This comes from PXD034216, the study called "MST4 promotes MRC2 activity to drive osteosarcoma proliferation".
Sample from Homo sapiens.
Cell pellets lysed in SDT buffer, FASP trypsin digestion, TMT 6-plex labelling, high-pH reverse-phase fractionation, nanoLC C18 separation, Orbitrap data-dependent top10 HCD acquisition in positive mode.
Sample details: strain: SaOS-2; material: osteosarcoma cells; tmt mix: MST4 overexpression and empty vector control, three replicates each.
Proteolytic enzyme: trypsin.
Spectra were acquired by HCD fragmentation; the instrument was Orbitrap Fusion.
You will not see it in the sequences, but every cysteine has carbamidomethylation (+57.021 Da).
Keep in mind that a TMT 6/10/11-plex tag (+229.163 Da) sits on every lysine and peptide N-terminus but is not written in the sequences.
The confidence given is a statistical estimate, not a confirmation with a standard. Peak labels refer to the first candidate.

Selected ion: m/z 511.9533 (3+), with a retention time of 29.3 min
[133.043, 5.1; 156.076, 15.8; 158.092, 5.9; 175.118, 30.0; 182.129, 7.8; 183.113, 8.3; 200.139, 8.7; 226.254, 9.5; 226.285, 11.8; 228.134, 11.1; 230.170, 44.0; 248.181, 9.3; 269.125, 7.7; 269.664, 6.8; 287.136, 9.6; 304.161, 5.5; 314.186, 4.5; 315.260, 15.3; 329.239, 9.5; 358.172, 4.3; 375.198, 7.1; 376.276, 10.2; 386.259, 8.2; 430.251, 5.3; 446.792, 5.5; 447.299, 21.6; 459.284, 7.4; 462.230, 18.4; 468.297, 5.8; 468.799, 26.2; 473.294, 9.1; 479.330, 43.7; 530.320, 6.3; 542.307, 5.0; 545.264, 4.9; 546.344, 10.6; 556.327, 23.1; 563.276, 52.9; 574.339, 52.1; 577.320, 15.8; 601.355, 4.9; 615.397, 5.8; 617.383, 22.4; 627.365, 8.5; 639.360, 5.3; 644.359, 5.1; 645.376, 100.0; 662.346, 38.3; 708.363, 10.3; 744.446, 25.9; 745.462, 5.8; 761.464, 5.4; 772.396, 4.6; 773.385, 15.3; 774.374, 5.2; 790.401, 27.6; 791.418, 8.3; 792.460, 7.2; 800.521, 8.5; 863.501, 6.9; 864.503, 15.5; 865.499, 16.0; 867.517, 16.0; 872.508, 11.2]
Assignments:
mz,ion
175.118,y(1)
304.161,y(2)
375.198,y(3)
462.230,y(4)
563.276,y(5)
662.346,y(6)
790.401,y(7)
329.239,b(1)
386.259,b(2)
473.294,b(3)
574.339,b(4)
645.376,b(5)
744.446,b(6)
872.508,b(7)
158.092,y(1)-NH3
287.136,y(2)-NH3
358.172,y(3)-NH3
545.264,y(5)-H2O
772.396,y(7)-H2O
773.385,y(7)-NH3
556.327,b(4)-H2O
627.365,b(5)-H2O
546.344,a(4)
617.383,a(5)
200.139,int. VQ-CO
228.134,int. VQ
230.170,tag ion
Peptide candidates: {"VGSTAVQVTSAER": 0.99}
Elemental formula: C61[13C]4H113N18[15N]O23; Calculated monoisotopic mass: 1532.8361 Da; Precursor mass error: +1.3 ppm; Bond coverage: 12 of 12; Organism: Homo sapiens; Precursor neutral mass: 1532.838 Da